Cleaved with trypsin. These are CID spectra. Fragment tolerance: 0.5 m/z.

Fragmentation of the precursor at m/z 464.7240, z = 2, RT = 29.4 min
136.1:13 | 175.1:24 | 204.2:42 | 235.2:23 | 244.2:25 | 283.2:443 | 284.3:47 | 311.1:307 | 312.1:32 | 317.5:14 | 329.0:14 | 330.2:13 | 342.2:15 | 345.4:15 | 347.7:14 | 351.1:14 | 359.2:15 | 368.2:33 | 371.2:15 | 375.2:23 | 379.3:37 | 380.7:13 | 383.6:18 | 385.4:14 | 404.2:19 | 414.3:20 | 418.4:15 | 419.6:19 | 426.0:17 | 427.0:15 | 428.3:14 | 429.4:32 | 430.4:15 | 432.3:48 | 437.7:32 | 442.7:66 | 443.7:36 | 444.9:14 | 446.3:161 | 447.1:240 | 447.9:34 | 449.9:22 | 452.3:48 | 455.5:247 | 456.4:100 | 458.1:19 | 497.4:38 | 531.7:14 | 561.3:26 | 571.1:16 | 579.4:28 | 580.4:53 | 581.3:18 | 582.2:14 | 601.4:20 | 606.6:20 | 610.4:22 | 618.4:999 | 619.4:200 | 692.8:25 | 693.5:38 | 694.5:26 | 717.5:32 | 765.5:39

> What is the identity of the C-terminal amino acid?
K (lysine).

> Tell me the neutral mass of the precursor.
Result 927.433 Da; calc: (m/z − 1.00728) × 2.

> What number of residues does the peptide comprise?
Peptide length = 8 residues.

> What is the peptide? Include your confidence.
1) YFGESTPK, probability 0.99

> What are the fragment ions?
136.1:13 ? | 175.1:24 ? | 204.2:42 ? | 235.2:23 ? | 244.2:25 y2 | 283.2:443 a2 | 284.3:47 ? | 311.1:307 b2 | 312.1:32 ? | 317.5:14 ? | 329.0:14 ? | 330.2:13 ? | 342.2:15 ? | 345.4:15 ? | 347.7:14 ? | 351.1:14 ? | 359.2:15 ? | 368.2:33 b3 | 371.2:15 ? | 375.2:23 ? | 379.3:37 ? | 380.7:13 ? | 383.6:18 ? | 385.4:14 ? | 404.2:19 ? | 414.3:20 ? | 418.4:15 ? | 419.6:19 ? | 426.0:17 ? | 427.0:15 ? | 428.3:14 ? | 429.4:32 ? | 430.4:15 ? | 432.3:48 y4 | 437.7:32 ? | 442.7:66 ? | 443.7:36 ? | 444.9:14 ? | 446.3:161 ? | 447.1:240 ? | 447.9:34 ? | 449.9:22 ? | 452.3:48 ? | 455.5:247 p-H2O++ | 456.4:100 ? | 458.1:19 ? | 497.4:38 b4 | 531.7:14 ? | 561.3:26 y5 | 571.1:16 ? | 579.4:28 ? | 580.4:53 ? | 581.3:18 ? | 582.2:14 ? | 601.4:20 ? | 606.6:20 ? | 610.4:22 ? | 618.4:999 y6 | 619.4:200 y6 isotope | 692.8:25 ? | 693.5:38 ? | 694.5:26 ? | 717.5:32 ? | 765.5:39 y7

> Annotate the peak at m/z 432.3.
For m/z 432.3, the assignment is y4: the last 4 residues (STPK), charge 1+.

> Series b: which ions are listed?
b2, b3 and b4.

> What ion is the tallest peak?
That's y6 at m/z 618.4, in other words the last 6 residues (GESTPK), charge 1+.

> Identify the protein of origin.
4Fe-4S ferredoxin-type domain-containing protein (SAMN02745229_03882, A0A1M6FBD9, Butyrivibrio fibrisolvens), residues 5 to 12.